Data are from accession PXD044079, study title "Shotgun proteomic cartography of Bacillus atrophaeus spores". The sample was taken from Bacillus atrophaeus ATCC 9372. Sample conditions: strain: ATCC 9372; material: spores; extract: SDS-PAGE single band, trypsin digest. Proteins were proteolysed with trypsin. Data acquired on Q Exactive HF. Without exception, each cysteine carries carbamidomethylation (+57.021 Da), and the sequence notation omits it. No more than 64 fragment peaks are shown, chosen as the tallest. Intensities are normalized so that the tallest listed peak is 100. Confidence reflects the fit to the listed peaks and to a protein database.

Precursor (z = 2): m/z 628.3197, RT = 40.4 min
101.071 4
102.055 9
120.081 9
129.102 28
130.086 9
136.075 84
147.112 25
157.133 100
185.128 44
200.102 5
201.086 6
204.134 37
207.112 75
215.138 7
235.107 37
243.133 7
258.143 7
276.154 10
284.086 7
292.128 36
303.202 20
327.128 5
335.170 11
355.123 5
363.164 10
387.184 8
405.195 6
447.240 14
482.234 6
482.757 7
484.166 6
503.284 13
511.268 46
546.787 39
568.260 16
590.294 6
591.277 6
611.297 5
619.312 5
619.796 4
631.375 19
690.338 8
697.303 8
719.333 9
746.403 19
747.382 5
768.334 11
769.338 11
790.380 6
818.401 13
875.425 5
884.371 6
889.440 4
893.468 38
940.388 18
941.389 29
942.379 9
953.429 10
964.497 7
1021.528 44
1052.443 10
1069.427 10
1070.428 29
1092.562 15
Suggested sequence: YAGAFDKAEVGK
Match confidence: 99%
Modifications: none | Monoisotopic mass: 1254.6245 Da | Error: +0.3 ppm | Intensity explained: 59% | Cleavages seen: 10 of 11 | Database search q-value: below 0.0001 | Protein match: Lipoprotein (BATR1942_13620, A0ABN3ZDF2) | Observed mass: 1254.625 Da | Stretches of unproven order: A8-E9
Annotation: 102.055 is imm E, 120.081 is imm F, 129.102 is y1-H2O, 130.086 is y1-NH3, 136.075 is imm Y, 147.112 is y1, 200.102 is int AGA, 201.086 is int AE, 204.134 is y2, 207.112 is a2, 235.107 is b2, 292.128 is b3, 303.202 is y3, 335.170 is a4, 363.164 is b4, 447.240 is y8(2+), 482.757 is y9(2+), 503.284 is y5, 511.268 is y10(2+), 546.787 is y11(2+), 619.312 is parent-H2O(2+), 631.375 is y6, 746.403 is y7, 893.468 is y8, 953.429 is b9, 1021.528 is y10, 1092.562 is y11
Further peaks fit a co-eluting peptide: ALEGDAEYEEK (2+), giving 185.128 is b2, 276.154 is y2, 405.195 is y3, 568.260 is y4, 697.303 is y5, 768.334 is y6, 940.388 is y8, 1069.427 is y9